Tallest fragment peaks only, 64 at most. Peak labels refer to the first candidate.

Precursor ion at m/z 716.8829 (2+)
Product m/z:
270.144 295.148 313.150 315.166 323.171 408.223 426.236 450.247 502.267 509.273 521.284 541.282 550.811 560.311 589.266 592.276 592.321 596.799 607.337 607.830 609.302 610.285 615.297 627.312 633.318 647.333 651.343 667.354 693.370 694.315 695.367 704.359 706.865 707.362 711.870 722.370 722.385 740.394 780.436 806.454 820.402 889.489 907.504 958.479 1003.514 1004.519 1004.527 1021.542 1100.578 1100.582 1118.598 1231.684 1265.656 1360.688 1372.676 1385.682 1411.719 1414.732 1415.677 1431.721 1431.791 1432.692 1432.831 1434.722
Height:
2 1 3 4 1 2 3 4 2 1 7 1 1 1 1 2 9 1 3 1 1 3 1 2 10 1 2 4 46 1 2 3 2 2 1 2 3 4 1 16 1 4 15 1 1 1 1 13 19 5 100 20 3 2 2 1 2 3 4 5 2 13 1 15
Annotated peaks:
  450.247 y3 +QFR
  521.284 y4 +A
  592.321 y5 +A
  693.370 y6 +T
  806.454 y7 +I
  907.504 y8 +T
  1021.542 y9 +N
  1118.598 y10 +P
  1231.684 y11 +L
  315.166 b3 +SNL
  627.312 b6 +PNT
  740.394 b7 +I
  889.489 y8-H2O
  1004.519 y9-NH3
  502.267 y9-H2O++
  1100.582 y10-H2O
  607.337 y11-H2O++
  607.830 y11-NH3++
  609.302 b6-H2O
  610.285 b6-NH3
  722.385 b7-H2O
  313.150 int. PNT
  426.236 int. LPNT
Candidates: {"SNLPNTITAAQFR": 0.99}
Modifications: none
Molecular formula: C62H101N19O20
Precursor error: +2.9 ppm
Cleavages seen: 9 of 12
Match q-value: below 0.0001
Residues the ladder does not order: S1-N2, Q11-R13

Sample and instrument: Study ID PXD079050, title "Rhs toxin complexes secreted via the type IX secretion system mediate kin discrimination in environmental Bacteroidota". Sample from Chryseobacterium nematophagum. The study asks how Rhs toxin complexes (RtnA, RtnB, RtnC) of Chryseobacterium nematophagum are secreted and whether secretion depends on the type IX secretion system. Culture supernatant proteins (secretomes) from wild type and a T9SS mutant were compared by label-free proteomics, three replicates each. Conditions of this sample: material: culture supernatant (secreted proteins); time: overnight culture; extract: TCA precipitation. Digestion: trypsin. Instrument: timsTOF HT.